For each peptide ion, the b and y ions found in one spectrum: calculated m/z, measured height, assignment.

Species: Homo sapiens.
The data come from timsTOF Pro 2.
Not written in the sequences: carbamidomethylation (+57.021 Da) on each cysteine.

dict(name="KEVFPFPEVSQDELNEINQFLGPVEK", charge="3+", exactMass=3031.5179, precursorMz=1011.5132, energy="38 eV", mz=[258.145,276.155,357.213,375.224,472.277,504.282,529.298,601.334,637.343,642.382,694.364,748.403,750.906,766.867,789.451,815.428,823.409,872.941,880.430,917.509,944.952,974.498,980.487,1001.494,1030.021,1031.552,1058.515,1073.567,1122.545,1143.068,1144.636,1160.599,1196.079,1216.603,1252.621,1265.129,1273.679,1281.132,1329.658,1338.663,1379.192,1387.722,1443.714,1500.806,1629.848], intensity=[26,17,24,23,27,27,100,14,31,70,31,16,22,31,57,20,24,25,15,13,54,26,24,17,4,20,27,6,15,23,28,24,27,22,44,26,12,26,16,17,34,10,6,11,2], label=["b2","y2","b3","y3","y4","b4","y5","b5","y11 2+","y6","y12 2+","b6","y13 2+","b13 2+","y7","y14 2+","b14 2+","y15 2+","b15 2+","y8","b16 2+","b8","y17 2+","b17 2+","y18 2+","y9","b18 2+","b9","b19 2+","y20 2+","y10","b10","b20 2+","y21 2+","b21 2+","y22 2+","y11","b22 2+","b23 2+","y23 2+","b24 2+","y12","b25 2+","y13","y14"])

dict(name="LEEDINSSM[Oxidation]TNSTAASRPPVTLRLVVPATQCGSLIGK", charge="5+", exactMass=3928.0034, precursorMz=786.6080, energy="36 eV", mz=[243.134,317.218,372.177,430.302,487.203,517.334,566.295,574.356,600.288,734.387,801.362,862.445,1034.530,1058.994,1131.583,1300.653], intensity=[45,45,60,10,36,44,43,100,44,97,30,39,45,4,44,33], label=["b2","y3","b3","y4","b4","y5","y11 2+","y6","b5","y7","b7","y8","y10","b20 2+","y11","b24 2+"])

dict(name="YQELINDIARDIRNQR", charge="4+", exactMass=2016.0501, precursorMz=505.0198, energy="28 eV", mz=[292.129,303.178,343.706,401.220,534.256,571.331,573.322,628.845,685.866,801.433], intensity=[41,50,100,67,47,93,4,50,33,30], label=["b2","y2","y5 2+","y6 2+","b4","y9 2+","y4","y10 2+","y11 2+","y6"])

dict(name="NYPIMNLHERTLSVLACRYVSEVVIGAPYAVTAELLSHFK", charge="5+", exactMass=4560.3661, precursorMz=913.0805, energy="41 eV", mz=[278.114,375.166,518.272,631.356,634.814,738.398,741.880,744.440,802.428,858.970,873.483,891.472,944.520,958.038,1022.559,1045.568,1144.636,1166.588,1216.122,1324.160,1378.737,1475.789], intensity=[65,87,50,49,68,87,53,76,48,59,39,95,41,35,41,100,47,31,47,49,52,31], label=["b2","b3","y4","y5","b10 2+","y13 2+","b12 2+","y6","y15 2+","y16 2+","y7","b15 2+","y8","y18 2+","y19 2+","y9","y10","b19 2+","b20 2+","b22 2+","y12","y13"])

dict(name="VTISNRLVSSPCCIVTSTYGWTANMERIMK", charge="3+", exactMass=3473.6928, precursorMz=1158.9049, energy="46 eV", mz=[944.458,970.568,992.502,1057.600,1098.543,1161.031,1242.107,1279.629,1334.646,1336.650,1499.713,1664.801], intensity=[100,58,15,56,8,96,73,46,61,79,27,18], label=["y16 2+","b9","y8","b10","b20 2+","y19 2+","b22 2+","y10","b24 2+","y11","y12","b29 2+"])

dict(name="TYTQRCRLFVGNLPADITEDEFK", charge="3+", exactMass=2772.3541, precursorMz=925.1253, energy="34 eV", mz=[423.224,538.251,768.341,805.417,881.425,946.975,1003.517,1164.542,1240.597], intensity=[78,100,49,94,65,88,70,80,28], label=["y3","y4","y6","b13 2+","y7","b16 2+","b17 2+","y10","b21 2+"])

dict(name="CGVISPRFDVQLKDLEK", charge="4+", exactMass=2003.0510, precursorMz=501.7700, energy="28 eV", mz=[218.059,276.155,317.128,373.226,389.239,430.212,437.256,486.790,504.266,516.750,517.244,566.284,617.838,630.314,632.361,686.856,744.414,745.445,770.398,787.930,844.473,873.504,972.572,1032.493,1087.599,1131.562,1259.620], intensity=[3,46,62,36,69,35,44,55,23,100,33,63,51,20,91,60,62,47,30,55,35,20,20,22,39,17,19], label=["b2","y2","b3","y6 2+","y3","b4","y7 2+","y8 2+","y4","b9 2+","b5","b10 2+","y10 2+","b11 2+","y5","b12 2+","y12 2+","y6","b7","y13 2+","y14 2+","y7","y8","b9","y9","b10","b11"])

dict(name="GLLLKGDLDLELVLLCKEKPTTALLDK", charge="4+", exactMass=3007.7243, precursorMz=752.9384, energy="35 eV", mz=[262.140,284.197,375.224,397.281,429.750,463.271,488.308,519.813,558.319,584.335,622.366,640.877,660.393,690.411,697.424,702.382,746.953,758.924,761.440,810.508,815.466,858.493,865.000,883.510,921.542,925.535,947.558,986.063,986.588,1012.079,1038.619,1042.605,1076.126,1115.631,1167.662,1225.701,1243.726,1280.746,1379.814,1403.756], intensity=[42,58,85,64,52,71,41,63,48,32,37,17,40,73,36,44,55,68,37,40,76,60,55,38,55,100,57,32,25,71,35,30,50,25,39,61,38,28,14,11], label=["y2","b3","y3","b4","y8 2+","b9 2+","y4","b10 2+","y10 2+","b11 2+","y11 2+","b12 2+","y6","b13 2+","b7","y12 2+","b14 2+","y13 2+","y7","b8","y14 2+","y8","y15 2+","b16 2+","y16 2+","b9","b17 2+","y17 2+","y9","b18 2+","b10","y18 2+","b19 2+","y10","b11","b22 2+","y11","b12","b13","y12"])

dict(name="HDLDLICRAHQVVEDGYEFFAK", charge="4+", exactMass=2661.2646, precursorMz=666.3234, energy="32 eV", mz=[253.093,365.218,481.204,512.287,547.774,553.245,594.288,602.780,616.304,641.329,652.314,680.333,707.372,729.867,779.401,804.393,843.923,861.414,867.403,901.436,929.947,976.441,978.457,1011.479,1023.504,1076.000,1094.541,1105.484,1149.534,1204.552,1231.600,1303.620], intensity=[26,48,44,31,52,28,55,80,96,100,35,41,21,34,45,28,39,37,33,47,38,78,50,30,33,40,28,50,43,25,38,27], label=["b2","y3","b4","y4","b9 2+","y9 2+","b5","y10 2+","b10 2+","y5","y11 2+","b11 2+","b6","b12 2+","b13 2+","y6","b14 2+","y7","b7","b15 2+","b16 2+","y8","y16 2+","b17 2+","b8","b18 2+","b9","y9","b19 2+","y10","b10","y11"])